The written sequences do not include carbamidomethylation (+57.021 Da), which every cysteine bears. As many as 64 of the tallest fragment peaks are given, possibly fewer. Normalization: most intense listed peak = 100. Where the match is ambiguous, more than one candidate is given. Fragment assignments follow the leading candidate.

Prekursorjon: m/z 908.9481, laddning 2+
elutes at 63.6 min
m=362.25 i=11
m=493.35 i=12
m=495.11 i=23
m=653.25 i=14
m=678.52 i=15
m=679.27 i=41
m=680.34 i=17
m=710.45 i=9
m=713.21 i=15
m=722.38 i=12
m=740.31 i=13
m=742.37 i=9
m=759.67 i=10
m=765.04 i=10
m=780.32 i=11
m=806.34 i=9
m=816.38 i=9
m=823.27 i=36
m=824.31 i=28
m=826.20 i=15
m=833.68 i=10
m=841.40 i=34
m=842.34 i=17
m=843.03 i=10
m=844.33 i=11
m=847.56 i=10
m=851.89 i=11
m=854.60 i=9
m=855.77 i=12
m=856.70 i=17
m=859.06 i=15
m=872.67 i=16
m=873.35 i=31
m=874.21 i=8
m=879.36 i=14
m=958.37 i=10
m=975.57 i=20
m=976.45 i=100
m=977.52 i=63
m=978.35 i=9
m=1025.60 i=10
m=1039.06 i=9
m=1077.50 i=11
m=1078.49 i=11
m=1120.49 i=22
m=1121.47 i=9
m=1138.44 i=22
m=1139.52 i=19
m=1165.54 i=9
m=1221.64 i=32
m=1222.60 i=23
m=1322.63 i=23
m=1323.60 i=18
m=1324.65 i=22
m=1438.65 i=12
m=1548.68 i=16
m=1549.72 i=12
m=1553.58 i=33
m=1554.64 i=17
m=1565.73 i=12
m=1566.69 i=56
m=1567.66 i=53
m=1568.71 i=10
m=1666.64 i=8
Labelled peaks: y4 493.35 | y6 +GE 679.27 | y8 +SI 879.36 | y9 +P 976.45 | y10 +T 1077.50 | y12 +GS 1221.64 | y13 +T 1322.63 | y15 +ED 1566.69 | b4 495.11 | b6 +TG 653.25 | b7 +S 740.31 | b8 +T 841.40 | b11 +PSI 1138.44 | b13 +GE 1324.65 | b14 +N 1438.65 | b15 +D 1553.58 | b16 +L 1666.64 | y15-H2O 1548.68 | b8-H2O 823.27 | b11-H2O 1120.49 | y3-NH3 or b3-H2O 362.25 | y6 isotope 680.34 | b8 isotope 842.34 | y9 isotope 977.52 | b11-H2O isotope 1121.47 | b11 isotope 1139.52 | y12 isotope 1222.60 | y13 isotope 1323.60 | y15-H2O isotope 1549.72 | b15 isotope 1554.64 | y15 isotope 1567.66
Match: HIEDTGSTPSIGENDLK(+4) - very strong
Mods: a SILAC label on K17
Formula: C75H117[2H]4N21O31
Error: +1.5 ppm
Protein: Rapamycin-insensitive companion of mTOR (RICTOR, Q6R327)
Position in protein: 1168-1184
Neutral mass: 1815.882 Da
Residues whose order the peaks leave open: H1-I2, E3-D4, S10-I11, G12-E13

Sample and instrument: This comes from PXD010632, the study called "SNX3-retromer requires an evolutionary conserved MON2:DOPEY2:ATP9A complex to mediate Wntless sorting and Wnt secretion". The origin of the sample is Homo sapiens. Protease: trypsin. Peptides were fragmented with CID and the spectra were recorded on LTQ Orbitrap Velos. Fragment m/z values are accurate only to about 0.5.